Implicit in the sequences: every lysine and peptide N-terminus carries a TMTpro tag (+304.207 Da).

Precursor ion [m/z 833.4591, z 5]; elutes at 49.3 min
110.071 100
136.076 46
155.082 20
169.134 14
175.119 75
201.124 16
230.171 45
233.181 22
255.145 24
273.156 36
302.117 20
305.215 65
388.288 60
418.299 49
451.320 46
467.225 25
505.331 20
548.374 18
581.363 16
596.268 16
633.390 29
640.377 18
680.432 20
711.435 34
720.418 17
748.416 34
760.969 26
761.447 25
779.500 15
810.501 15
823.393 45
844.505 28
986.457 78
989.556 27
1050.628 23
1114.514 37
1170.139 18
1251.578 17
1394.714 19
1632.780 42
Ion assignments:
* 175.119 = y1
* 467.225 = y3
* 596.268 = y4
* 823.393 = y6
* 986.457 = y7
* 1114.514 = y8
* 1251.578 = y9
* 1632.780 = y13
* 418.299 = b1
* 505.331 = b2
* 633.390 = b3
* 761.447 = b4
* 989.556 = b6
* 711.435 = b7^2
* 760.969 = b8^2
* 810.501 = b9^2
* 844.505 = b14^3
* 201.124 = int. VT
* 110.071 = imm(H)
* 136.076 = imm(Y)
* 305.215 = intact tag
Proposed peptide: LSQQLDKVVTTNYKPVANHQYNIEYER (99%)
PTMs: only the fixed ones
Formula: C168[13C]21H299N43[15N]6O55
Calculated monoisotopic mass: 4162.2633 Da
Error: -1.0 ppm
From protein: General transcription factor IIF subunit 2 (GTF2F2, P13984)
Position in protein: 141-167
Organism: Homo sapiens
Order not shown by the fragments: L5-D6, T10-K14, P15-N18, N22-I23, Y25-E26

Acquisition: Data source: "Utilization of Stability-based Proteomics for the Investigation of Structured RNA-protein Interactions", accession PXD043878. The biological source of the sample is Homo sapiens. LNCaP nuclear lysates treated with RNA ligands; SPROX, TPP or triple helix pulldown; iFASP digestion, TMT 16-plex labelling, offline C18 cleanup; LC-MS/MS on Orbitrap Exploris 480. Experimental condition: strain: LNCaP; material: nuclear lysate. Digestion: trypsin. Instrument and fragmentation method: Orbitrap Exploris 480, HCD.